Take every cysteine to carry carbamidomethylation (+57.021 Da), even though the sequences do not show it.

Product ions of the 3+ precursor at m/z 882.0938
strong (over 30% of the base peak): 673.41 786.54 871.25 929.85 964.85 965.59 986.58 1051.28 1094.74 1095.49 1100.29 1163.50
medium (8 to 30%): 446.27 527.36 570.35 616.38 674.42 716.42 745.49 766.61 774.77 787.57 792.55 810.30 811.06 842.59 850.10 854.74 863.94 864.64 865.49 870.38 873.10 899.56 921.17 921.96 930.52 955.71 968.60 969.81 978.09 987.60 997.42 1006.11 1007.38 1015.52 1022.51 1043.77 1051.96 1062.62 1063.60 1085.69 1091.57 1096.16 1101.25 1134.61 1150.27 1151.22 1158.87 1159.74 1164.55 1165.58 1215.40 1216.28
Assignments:
446.27,y4
616.38,y6 +GI
673.41,y7 +G
786.54,y8 +L
899.56,y9 +L
1062.62,y10 +Y
964.85,y18^2+
1022.51,y19^2+ +D
1051.28,y20^2+ +G
1094.74,y21^2+ +S
1158.87,y22^2+ +Q
1215.40,y23^2+ +L
716.42,b7
929.85,b17^2+
986.58,b18^2+ +L
1043.77,b20^2+ +GG
1100.29,b21^2+ +I
997.42,b10-17
674.42,y7 isotope
787.57,y8 isotope
Proposed sequence: TNLQSGDPNSSHNTEYLLGGIPMAK (almost certain, 99%)
Elemental formula: C112H178N32O40S
Theoretical neutral mass: 2643.2599 Da
Bond coverage: 13 of 24
Measured neutral mass: 2643.260 Da

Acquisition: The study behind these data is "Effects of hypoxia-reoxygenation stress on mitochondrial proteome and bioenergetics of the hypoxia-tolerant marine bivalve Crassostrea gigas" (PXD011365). Organism of origin: Magallana gigas. The sample: material: gill mitochondria; extract: phosphoprotein-enriched mitochondrial proteins. Enzyme: trypsin. Fragment m/z values are accurate only to about 0.5.